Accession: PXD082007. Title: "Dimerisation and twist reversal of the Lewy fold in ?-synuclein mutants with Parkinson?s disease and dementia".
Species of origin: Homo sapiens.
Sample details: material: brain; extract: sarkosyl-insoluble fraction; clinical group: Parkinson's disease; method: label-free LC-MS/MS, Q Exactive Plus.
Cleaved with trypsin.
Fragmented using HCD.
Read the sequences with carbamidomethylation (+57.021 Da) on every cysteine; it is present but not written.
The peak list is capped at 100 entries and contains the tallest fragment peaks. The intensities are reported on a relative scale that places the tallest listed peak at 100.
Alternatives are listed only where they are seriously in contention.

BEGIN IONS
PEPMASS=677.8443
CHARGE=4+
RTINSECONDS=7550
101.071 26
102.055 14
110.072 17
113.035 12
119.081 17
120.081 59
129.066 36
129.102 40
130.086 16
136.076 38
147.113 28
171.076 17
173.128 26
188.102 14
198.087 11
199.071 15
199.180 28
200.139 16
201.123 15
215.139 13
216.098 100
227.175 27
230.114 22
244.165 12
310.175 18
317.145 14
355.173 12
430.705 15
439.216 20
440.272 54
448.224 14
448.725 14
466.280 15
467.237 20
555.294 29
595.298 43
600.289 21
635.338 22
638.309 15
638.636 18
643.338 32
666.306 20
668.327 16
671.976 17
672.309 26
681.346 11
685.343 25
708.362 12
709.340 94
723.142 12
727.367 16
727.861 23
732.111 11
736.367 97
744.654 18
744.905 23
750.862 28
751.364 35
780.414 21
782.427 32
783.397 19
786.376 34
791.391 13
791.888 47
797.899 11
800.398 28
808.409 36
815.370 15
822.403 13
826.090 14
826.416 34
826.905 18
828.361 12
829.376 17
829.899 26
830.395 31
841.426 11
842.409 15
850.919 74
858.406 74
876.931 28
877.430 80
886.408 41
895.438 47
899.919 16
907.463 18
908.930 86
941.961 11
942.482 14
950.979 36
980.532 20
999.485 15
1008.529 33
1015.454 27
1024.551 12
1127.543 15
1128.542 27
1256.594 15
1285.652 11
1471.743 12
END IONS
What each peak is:
* 736.367 = y13^2+
* 709.340 = b5
* 877.430 = b7-18
* 850.919 = y15^2+
* 120.081 = imm(F)
* 440.272 = y3
* 791.888 = y14-17^2+
* 895.438 = b7
* 595.298 = b4
* 129.102 = y1-18
* 136.076 = imm(Y)
* 950.979 = y17^2+
* 808.409 = b6
* 1008.529 = b8
* 643.338 = y11^2+
* 782.427 = y6
* 555.294 = y4
* 147.113 = y1
* 800.398 = y14^2+
* 173.128 = int SI-28
* 101.071 = imm(Q)
* 727.861 = y13-17^2+
* 230.114 = int TQ
* 780.414 = a6
* 439.216 = b7-18^2+
* 980.532 = a8
* 467.237 = b3
* 907.463 = y16^2+
* 110.072 = imm(H)
* 130.086 = y1-17
* 727.367 = y13-18^2+
* 842.409 = y15-17^2+
* 201.123 = int SI
* 448.725 = b7^2+ 13C
* 448.224 = b7^2+
* 102.055 = imm(E)
* 215.139 = int IT
* 791.391 = b6-17
* 1024.551 = y8
* 355.173 = b5^2+
* 681.346 = a5
* 1285.652 = y11
Proposed peptide: RFYQNVSITQGEGGFEINLDHRK, probability 0.99
Elemental formula: C119H182N36O37
Mass error: +0.5 ppm
Intensity explained: 50%
Source protein: ATP synthase mitochondrial F1 complex assembly factor 2 (ATPAF2, Q8N5M1)
Order taken from the database: R1-Y3, G11-E12, G13-F15, E16-I17, N18-L19, H21-R22